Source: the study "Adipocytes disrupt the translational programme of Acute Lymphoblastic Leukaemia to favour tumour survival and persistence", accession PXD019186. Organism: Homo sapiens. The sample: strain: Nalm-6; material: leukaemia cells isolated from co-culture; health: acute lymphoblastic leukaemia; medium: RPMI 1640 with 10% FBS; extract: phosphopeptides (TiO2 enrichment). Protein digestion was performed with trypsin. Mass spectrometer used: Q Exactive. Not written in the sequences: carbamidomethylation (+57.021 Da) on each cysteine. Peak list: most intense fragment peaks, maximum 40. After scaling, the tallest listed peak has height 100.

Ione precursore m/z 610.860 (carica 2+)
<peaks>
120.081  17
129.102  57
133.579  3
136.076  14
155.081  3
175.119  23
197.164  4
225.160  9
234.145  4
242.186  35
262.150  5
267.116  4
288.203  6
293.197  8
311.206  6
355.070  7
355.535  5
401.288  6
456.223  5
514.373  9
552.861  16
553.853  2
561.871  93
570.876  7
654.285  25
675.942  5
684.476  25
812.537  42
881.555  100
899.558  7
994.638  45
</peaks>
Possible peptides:
  KLS(ph)QGILIIR [99%]
Source protein: Probable splicing factor YJU2B (YJU2B, P13994)
Fragment annotation:
* 175.119 = y1
* 225.160 = b2-NH3
* 242.186 = b2
* 288.203 = y2
* 311.206 = b3-H3PO4
* 401.288 = y3
* 514.373 = y4
* 561.871 = prec-H3PO4^2
* 684.476 = y6
* 812.537 = y7
* 881.555 = y8-H3PO4
* 994.638 = y9-H3PO4